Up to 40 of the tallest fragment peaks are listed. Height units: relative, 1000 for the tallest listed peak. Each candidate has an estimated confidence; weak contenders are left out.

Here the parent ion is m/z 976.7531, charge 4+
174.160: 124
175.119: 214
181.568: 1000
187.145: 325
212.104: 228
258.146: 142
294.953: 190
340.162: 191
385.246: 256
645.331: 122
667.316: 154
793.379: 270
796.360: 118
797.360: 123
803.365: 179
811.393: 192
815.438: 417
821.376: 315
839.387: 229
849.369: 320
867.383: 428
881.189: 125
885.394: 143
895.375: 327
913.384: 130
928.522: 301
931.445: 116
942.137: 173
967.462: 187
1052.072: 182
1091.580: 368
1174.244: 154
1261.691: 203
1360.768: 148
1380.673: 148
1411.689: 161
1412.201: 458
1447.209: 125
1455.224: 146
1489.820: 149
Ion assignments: 175.119 y1; 645.331 y5; 815.438 y7; 928.522 y8; 1091.580 y9; 1261.691 y10; 1360.768 y11; 1052.072 y17 2+; 1411.689 y23 2+; 1455.224 y24 2+; 385.246 b3; 187.145 a2; 340.162 int. PNQ; 1412.201 y23 2+ iso1
Interpretation: TIK[Acetyl]PNQTK[Acetyl]SPNDYDDHQVLHQVK[Acetyl]YLGLQENVR
Reliability: low, 40%
Other candidates: another sequence or form, low, 60%
Observed mass: 3902.983 Da

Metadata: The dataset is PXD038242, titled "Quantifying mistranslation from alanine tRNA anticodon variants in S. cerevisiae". Sample source (organism): Saccharomyces cerevisiae. The sample: material: cells; medium: medium lacking leucine and uracil. The sample was digested using trypsin. Instrument: Orbitrap Eclipse, HCD.